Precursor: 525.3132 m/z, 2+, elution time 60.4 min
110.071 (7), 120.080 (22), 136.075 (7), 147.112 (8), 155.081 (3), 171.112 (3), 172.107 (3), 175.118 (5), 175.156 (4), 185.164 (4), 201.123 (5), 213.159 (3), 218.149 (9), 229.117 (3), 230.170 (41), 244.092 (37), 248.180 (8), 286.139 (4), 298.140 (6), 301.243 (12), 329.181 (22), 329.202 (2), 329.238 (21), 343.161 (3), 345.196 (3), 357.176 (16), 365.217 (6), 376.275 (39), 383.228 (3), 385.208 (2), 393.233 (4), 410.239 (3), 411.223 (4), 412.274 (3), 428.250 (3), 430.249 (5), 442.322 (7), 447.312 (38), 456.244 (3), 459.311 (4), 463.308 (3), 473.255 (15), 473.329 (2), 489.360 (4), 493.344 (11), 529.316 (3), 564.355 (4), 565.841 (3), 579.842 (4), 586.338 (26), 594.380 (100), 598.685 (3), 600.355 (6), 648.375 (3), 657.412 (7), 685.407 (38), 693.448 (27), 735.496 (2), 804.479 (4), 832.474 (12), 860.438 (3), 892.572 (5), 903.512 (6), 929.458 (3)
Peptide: AGDLVFAK(tmt)
Match confidence: very high, 98%
Modifications: a TMT 6/10/11-plex tag on K8
Theoretical neutral mass: 1048.6120 Da
Share of listed intensity explained: 55%
Cleavages seen: 5 of 7
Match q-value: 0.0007
Species: Felis catus
Stretches of unproven order: A1-D3
Fragment matches: 120.080 is immonium F | 185.164 is int LV-CO | 201.123 is int DL-CO | 213.159 is int LV | 229.117 is int DL | 230.170 is intact tag | 244.092 is b3 | 286.139 is int GDL | 329.181 is a4 | 357.176 is b4 | 376.275 is y1 | 385.208 is int GDLV | 428.250 is a5 | 447.312 is y2 | 456.244 is b5 | 594.380 is y3 | 693.448 is y4

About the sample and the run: The biological material was derived from Felis catus. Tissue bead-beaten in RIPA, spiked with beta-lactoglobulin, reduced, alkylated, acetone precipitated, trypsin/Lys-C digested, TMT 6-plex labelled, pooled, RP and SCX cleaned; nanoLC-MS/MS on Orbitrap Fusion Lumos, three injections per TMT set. Sample conditions: material: kidney cortex. Proteins were subjected to digestion with trypsin. The peptides were measured on Orbitrap Fusion Lumos.